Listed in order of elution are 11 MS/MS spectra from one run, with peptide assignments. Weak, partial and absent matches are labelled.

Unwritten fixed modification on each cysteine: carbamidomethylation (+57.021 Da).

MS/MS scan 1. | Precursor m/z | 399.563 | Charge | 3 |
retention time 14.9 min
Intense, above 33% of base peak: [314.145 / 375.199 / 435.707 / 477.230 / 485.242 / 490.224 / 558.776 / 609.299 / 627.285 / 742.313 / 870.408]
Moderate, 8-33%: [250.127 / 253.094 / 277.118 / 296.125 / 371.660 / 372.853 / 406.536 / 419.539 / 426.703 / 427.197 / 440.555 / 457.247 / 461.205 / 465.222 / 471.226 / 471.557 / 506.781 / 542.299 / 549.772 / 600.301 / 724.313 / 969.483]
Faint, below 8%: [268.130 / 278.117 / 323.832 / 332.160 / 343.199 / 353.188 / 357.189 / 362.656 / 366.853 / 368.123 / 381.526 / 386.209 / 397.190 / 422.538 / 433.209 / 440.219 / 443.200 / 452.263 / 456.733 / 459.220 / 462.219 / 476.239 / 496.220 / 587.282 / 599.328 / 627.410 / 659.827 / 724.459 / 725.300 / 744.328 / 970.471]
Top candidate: LAVAAPVREDR (90%)
Ions assigned:
386.209	y6++
457.247	y8++
506.781	y9++
542.299	y10++
Probably mixed in: FETTFVKDHDEAR (4+), giving b2 277.118, y3 375.199, y4 490.224, y5 627.285, y6 742.313, y7 870.408

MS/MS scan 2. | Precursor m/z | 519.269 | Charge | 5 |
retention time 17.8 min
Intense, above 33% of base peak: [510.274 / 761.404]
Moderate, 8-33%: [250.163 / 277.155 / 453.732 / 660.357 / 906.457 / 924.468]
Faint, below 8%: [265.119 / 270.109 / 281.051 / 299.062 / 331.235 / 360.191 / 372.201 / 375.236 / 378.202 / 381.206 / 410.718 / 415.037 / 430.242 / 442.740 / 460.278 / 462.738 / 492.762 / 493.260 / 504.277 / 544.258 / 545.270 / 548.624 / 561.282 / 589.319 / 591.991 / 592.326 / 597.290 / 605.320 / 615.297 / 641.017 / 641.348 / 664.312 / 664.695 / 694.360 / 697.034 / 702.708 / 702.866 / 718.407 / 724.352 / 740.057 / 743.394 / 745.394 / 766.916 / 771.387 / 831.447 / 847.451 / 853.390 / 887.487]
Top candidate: GTEAGANAFIQKPVSHHELTETVR (90%)
Ions assigned:
270.109	b3-H2O
375.236	y3
492.762	y8++
493.260	y8++ isotope
504.277	y4
561.282	y9++
591.991	y15+++
592.326	y15+++ isotope
605.320	y5
641.017	y16+++
641.348	y16+++ isotope
664.695	y17+++
694.360	y12-NH3++
702.708	y18+++
702.866	y12++
718.407	y6
745.394	y20+++
766.916	y13++
847.451	y7
887.487	y15++
Probably mixed in: IYTAEELAK (2+), giving b2 277.155, y3 331.235, b3 378.202, y4 460.278, y5 589.319, y6 660.357, y7 761.404, y8 924.468

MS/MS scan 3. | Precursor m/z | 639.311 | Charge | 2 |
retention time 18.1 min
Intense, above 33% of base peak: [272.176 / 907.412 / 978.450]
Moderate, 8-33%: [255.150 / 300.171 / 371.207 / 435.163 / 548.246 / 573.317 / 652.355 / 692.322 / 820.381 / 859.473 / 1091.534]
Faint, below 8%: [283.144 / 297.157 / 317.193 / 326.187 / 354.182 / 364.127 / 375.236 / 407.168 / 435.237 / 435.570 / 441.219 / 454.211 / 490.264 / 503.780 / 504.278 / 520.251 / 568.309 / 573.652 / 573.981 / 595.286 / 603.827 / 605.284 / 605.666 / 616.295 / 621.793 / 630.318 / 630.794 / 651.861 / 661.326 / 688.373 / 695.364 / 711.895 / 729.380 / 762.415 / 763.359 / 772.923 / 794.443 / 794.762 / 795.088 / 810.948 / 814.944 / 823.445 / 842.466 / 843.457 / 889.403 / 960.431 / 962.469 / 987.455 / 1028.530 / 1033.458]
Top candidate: WLASGASDDTVR (99%)
Ions assigned:
272.176	a2
300.171	b2
371.207	b3
375.236	y3
454.211	y9++
490.264	y4
605.284	y5
630.794	parent-NH3++
692.322	y6
763.359	y7
820.381	y8
889.403	y9-H2O
907.412	y9
960.431	y10-H2O
978.450	y10
1091.534	y11

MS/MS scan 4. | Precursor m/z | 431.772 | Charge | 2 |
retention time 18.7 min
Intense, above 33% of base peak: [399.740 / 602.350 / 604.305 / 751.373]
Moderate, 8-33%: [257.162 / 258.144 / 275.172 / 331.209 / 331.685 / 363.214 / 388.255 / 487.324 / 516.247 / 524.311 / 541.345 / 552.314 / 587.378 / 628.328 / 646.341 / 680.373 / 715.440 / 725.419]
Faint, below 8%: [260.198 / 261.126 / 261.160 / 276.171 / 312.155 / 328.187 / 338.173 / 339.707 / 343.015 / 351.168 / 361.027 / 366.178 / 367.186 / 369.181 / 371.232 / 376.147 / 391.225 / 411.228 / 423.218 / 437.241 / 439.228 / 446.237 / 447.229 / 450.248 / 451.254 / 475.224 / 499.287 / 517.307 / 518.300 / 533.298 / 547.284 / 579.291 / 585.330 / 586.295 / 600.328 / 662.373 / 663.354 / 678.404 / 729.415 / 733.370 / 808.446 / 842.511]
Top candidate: FKVEIVK (55%) / anything else (45%)
Ions assigned:
276.171	b2
587.378	y5
600.328	b5-NH3
Probably mixed in: M(+15.99)IDVLQK (2+), giving b2 261.126, y2 275.172, y3 388.255, b4 475.224, y4 487.324, y5 602.350, y6 715.440

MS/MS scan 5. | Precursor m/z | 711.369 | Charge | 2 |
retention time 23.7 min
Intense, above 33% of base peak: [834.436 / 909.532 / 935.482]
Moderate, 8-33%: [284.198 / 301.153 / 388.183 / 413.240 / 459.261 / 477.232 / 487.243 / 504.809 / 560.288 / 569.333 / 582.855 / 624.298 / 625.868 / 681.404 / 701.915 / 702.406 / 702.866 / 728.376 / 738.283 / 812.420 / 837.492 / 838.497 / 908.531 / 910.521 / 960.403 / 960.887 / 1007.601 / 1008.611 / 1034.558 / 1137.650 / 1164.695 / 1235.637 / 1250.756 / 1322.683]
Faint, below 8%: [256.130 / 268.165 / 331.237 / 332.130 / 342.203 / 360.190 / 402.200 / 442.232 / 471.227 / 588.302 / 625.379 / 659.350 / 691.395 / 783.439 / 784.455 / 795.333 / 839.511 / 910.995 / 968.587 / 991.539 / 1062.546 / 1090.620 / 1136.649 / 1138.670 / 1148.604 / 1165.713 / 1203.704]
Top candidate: VSSNVTPLFGDASK (99%)
Ions assigned:
256.130	b3-H2O
301.153	internal-SNV
360.190	y7-H2O++
388.183	b4
402.200	y4-H2O
459.261	a5
477.232	y5
487.243	b5
588.302	b6
624.298	y6
702.866	parent-NH3++
834.436	y8
935.482	y9
1034.558	y10
1148.604	y11
1235.637	y12
1322.683	y13

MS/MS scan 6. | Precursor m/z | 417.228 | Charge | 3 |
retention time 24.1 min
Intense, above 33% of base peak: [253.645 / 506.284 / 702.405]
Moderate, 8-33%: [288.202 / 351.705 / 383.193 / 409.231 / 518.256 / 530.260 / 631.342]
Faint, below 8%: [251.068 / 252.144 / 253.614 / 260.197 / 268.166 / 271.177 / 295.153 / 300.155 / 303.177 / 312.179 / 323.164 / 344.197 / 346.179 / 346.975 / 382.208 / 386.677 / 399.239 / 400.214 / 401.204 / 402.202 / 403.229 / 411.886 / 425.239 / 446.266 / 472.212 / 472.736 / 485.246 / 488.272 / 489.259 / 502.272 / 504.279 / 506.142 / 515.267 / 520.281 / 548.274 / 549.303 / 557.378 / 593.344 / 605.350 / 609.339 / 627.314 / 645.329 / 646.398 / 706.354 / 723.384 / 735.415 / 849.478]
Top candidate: DALTFPVPPHR (99%)
Ions assigned:
253.645	y4++
295.153	y2-NH3
300.155	b3
303.177	y5++
312.179	y2
344.197	internal-FPV
346.179	internal-TFP
351.705	y6++
383.193	b4-H2O
401.204	b4
409.231	y3
425.239	y7++
488.272	y4-H2O
489.259	y4-NH3
506.284	y4
520.281	a5
530.260	b5-H2O
548.274	b5
605.350	y5
627.314	b6-H2O
645.329	b6
702.405	y6
849.478	y7

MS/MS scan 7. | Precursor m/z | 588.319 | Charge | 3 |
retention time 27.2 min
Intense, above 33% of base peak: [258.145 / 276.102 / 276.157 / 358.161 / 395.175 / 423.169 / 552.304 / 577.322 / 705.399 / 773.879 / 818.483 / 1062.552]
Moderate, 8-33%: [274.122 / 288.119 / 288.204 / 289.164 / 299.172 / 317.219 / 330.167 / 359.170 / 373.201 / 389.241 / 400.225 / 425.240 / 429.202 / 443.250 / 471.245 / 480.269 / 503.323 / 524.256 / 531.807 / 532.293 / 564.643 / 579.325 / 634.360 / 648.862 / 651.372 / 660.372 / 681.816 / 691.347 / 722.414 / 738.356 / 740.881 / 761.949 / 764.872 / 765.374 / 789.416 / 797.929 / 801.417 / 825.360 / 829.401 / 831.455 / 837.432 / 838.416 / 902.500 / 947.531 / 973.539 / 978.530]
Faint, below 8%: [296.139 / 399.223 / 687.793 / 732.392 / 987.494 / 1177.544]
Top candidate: APFQTVLDWKPPHAR (90%)
Ions assigned:
289.164	y5++
480.269	y4
564.643	y14+++
577.322	y5
660.372	y11++
789.416	y13-NH3++
797.929	y13++

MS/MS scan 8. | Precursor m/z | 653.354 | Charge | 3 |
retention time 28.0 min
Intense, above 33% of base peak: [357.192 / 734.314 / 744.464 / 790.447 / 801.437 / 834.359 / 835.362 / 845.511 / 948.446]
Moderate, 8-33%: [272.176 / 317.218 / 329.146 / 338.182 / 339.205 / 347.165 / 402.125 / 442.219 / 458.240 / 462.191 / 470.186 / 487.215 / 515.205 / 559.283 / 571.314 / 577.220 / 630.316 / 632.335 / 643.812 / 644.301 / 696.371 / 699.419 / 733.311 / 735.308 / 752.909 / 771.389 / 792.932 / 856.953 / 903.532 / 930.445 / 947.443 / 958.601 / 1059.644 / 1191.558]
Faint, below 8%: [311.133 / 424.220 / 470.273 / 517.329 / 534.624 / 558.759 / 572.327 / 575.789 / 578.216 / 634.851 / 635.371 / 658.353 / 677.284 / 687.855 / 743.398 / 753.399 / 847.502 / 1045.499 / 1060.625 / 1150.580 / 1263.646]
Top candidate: DLQPLQLEEGGRGFGTLK (90%)
Ions assigned:
534.624	y15+++
575.789	y11++
632.335	y12++
687.855	y13-NH3++
696.371	y13++
752.909	y14++
790.447	b7-H2O
792.932	y15-NH3++
801.437	y15++
856.953	y16-NH3++
1150.580	y11
1263.646	y12

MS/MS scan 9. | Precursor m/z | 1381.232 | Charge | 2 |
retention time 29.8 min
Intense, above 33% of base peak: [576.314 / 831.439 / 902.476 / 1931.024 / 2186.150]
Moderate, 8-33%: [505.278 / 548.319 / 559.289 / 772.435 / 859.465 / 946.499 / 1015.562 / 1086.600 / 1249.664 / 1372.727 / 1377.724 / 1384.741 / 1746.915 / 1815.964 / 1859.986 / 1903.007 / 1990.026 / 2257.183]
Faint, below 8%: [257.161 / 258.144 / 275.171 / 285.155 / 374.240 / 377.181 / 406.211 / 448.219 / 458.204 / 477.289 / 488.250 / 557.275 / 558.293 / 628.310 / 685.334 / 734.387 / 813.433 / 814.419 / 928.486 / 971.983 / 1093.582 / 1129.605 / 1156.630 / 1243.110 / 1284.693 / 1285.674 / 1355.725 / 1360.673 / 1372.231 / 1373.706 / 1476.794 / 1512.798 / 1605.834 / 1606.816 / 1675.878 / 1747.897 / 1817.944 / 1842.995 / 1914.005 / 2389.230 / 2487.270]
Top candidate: KYNVAPVSSPIEVQYAIAPGTAMVQK (99%)
Ions assigned:
257.161	y2-H2O
258.144	y2-NH3
275.171	y2
285.155	internal-NVA
374.240	y3
377.181	internal-YNV
406.211	b3
448.219	internal-YNVA
458.204	internal-PGTAM
488.250	b4-NH3
505.278	b4
548.319	a5
557.275	internal-PGTAMV
559.289	b5-NH3
576.314	b5
734.387	y7
772.435	b7
813.433	y8-H2O
814.419	y8-NH3
831.439	y8
859.465	b8
902.476	y9
928.486	b9-H2O
946.499	b9
1015.562	y10
1086.600	y11
1093.582	b21++
1156.630	b11
1249.664	y12
1285.674	b12
1360.673	y13-NH3
1372.231	parent-H2O++
1372.727	parent-NH3++
1377.724	y13
1384.741	b13
1476.794	y14
1512.798	b14
1605.834	y15
1675.878	b15
1746.915	b16
1815.964	y17
1859.986	b17
1903.007	y18
1914.005	b18-NH3
1931.024	b18
1990.026	y19
2186.150	b21
2257.183	b22
2487.270	b24

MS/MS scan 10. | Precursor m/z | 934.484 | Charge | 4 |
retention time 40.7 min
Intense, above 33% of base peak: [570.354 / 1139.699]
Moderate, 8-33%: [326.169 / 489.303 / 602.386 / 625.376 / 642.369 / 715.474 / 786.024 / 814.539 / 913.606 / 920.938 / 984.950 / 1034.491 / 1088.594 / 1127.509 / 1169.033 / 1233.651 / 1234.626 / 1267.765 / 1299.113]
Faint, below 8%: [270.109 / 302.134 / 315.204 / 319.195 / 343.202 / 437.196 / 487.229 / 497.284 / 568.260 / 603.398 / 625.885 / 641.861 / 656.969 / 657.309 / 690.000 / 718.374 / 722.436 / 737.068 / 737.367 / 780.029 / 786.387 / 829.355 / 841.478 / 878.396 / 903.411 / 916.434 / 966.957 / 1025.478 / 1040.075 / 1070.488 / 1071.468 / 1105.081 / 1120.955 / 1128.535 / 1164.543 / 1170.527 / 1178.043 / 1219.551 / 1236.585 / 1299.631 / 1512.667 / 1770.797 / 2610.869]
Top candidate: LTSSGYQCASAEKESGLAQVADTLQPEVVLLAVTAK (90%)
Ions assigned:
319.195	y3
326.169	internal-PEV
489.303	y5
570.354	y11++
602.386	y6
625.376	y12-H2O++
715.474	y7
814.539	y8
913.606	y9
984.950	b19++
1025.478	b20-H2O++
1034.491	b20++
1127.509	b22++
1139.699	y11
1169.033	b23-H2O++
1178.043	b23++
1267.765	y12
1512.667	b14

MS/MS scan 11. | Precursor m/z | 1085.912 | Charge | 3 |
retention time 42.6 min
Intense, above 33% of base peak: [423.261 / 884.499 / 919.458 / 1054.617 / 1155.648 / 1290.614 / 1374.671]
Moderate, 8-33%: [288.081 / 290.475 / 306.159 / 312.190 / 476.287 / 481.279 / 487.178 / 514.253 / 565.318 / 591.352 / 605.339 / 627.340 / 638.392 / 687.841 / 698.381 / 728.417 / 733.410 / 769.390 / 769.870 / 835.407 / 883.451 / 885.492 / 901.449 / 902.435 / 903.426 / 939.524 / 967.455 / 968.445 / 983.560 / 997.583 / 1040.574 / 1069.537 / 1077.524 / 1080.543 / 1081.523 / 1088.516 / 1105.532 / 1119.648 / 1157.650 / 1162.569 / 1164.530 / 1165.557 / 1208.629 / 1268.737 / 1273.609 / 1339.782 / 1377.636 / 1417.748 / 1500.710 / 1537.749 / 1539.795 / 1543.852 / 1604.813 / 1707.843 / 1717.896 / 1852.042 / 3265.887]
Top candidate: GAIGTYENIWGQPLTSDIAITGIGVHPAPPLP (90%)
Ions assigned:
306.159	internal-HPA
312.190	internal-PLT
423.261	y4
476.287	internal-PAPPL
514.253	internal-PLTSD
591.352	y6
627.340	internal-PLTSDI
728.417	y7
884.499	y9
901.449	b9-H2O
902.435	b9-NH3
919.458	b9
983.560	y20++
997.583	y10
1054.617	y11
1088.516	b10-NH3
1105.532	b10
1155.648	y12
1162.569	b11
1268.737	y13
1273.609	b12-NH3
1290.614	b12
1339.782	y14

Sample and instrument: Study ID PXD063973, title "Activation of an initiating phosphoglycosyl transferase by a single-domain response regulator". Material from Myxococcus xanthus DK 1622 was analysed. Conditions of this sample: strain: DK1622 background; material: cells. Digested with trypsin. Instrument used: Orbitrap Exploris 480. Fragmentation used: HCD.